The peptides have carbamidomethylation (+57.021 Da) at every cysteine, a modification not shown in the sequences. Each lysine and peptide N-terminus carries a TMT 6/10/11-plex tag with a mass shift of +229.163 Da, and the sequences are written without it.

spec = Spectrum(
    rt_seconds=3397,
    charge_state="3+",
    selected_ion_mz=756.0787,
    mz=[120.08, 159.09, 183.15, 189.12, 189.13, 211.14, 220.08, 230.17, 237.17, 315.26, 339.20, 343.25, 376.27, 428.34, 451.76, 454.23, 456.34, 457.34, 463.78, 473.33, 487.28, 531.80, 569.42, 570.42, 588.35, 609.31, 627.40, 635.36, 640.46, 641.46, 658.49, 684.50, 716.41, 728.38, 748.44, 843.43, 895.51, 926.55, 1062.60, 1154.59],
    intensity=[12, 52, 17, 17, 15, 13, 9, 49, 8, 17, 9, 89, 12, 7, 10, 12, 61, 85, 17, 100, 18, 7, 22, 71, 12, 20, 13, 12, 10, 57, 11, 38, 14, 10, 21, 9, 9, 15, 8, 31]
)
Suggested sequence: EYILFGSDWPLQDPK, probability 0.99
Precursor error: +2.4 ppm | Explained intensity: 38% | Bond coverage: 9 of 14 | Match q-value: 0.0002 | Measured neutral mass: 2265.214 Da
Annotated peaks:
- 120.08: imm F
- 159.09: imm W
- 230.17: whole tag
- 237.17: y2^2+
- 339.20: PLQ internal
- 376.27: y1
- 454.23: PLQD internal
- 463.78: y6^2+
- 473.33: y2
- 588.35: y3
- 635.36: b3
- 716.41: y4
- 748.44: b4
- 895.51: b5
- 926.55: y6
- 1154.59: b8

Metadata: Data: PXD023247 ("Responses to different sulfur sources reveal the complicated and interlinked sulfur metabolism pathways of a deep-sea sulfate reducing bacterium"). Biological source: Oceanidesulfovibrio marinus. The sample: run type: fraction series; strain: CS1; material: cells. Proteolysis was carried out with trypsin. Instrument used: Q Exactive Plus. Fragmentation used: HCD.